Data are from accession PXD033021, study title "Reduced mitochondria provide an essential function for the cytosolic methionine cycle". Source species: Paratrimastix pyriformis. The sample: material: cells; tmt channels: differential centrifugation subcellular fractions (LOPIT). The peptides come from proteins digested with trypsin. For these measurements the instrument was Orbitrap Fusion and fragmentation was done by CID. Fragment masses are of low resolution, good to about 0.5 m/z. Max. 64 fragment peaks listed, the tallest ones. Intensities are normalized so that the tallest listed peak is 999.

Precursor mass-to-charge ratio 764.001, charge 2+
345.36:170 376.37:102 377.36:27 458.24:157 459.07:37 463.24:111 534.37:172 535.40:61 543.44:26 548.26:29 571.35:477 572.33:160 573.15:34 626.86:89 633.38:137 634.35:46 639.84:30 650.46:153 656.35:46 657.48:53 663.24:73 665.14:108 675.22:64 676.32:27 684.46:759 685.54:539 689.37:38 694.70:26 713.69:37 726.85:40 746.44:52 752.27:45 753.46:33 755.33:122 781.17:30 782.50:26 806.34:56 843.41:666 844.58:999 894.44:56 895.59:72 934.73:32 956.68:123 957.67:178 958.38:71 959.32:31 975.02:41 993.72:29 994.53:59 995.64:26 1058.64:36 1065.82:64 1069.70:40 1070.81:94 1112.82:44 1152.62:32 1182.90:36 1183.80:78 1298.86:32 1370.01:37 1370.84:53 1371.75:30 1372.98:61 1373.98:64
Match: [+229.1629]-DLLLPLVASK[+229.1629]
Confidence: 0.99
Chemical formula: C66[13C]8H129N13[15N]2O18
Monoisotopic mass: 1525.9849 Da
Share of listed intensity explained: 48%
Backbone bonds with an ion: 9 of 9
Cleavage: one end was not made by the enzyme
Ion assignments: 376.37 = y1, 463.24 = y2, 534.37 = y3, 633.38 = y4, 746.44 = y5, 843.41 = y6, 956.68 = y7, 1069.70 = y8, 1182.90 = y9, 345.36 = b1, 458.24 = b2, 571.35 = b3, 684.46 = b4, 894.44 = b6, 993.72 = b7, 543.44 = a3, 755.33 = prec-H2O++, 377.36 = y1 isotope, 459.07 = b2 isotope, 572.33 = b3 isotope, 634.35 = y4 isotope